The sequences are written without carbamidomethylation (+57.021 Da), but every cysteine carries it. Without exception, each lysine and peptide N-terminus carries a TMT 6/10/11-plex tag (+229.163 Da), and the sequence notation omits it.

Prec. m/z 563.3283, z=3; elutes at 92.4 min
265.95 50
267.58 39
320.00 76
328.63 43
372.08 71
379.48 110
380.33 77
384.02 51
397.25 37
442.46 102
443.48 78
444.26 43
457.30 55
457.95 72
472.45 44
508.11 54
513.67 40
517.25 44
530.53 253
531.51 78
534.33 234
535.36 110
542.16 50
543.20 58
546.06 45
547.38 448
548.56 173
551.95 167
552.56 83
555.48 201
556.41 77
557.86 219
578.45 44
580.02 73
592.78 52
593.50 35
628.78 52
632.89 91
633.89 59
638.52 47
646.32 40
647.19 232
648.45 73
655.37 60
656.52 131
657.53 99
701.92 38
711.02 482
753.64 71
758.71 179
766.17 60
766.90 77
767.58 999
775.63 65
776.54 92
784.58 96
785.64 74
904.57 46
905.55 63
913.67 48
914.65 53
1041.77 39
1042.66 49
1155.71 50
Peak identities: 397.25 is y3; 442.46 is b2; 457.30 is b6^2; 534.33 is y4; 535.36 is y4 iso1; 555.48 is b3; 556.41 is b3 iso1; 638.52 is b4-18; 656.52 is b4; 775.63 is y6; 784.58 is b5; 904.57 is y7; 913.67 is b6; 1041.77 is b7
Match: LVLTQEQLHQLH [almost certain, 99%]
Mods: only the fixed ones
Monoisotopic mass: 1686.9620 Da
Mass error: +0.6 ppm
Share of listed intensity explained: 19%
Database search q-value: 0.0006

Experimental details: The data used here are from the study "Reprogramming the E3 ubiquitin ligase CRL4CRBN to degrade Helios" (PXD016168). The sample was sourced from Homo sapiens. Digested with trypsin. Tandem mass spectra were obtained on Orbitrap Fusion Lumos by means of CID fragmentation. The fragment scans are low resolution (about ±0.5 m/z).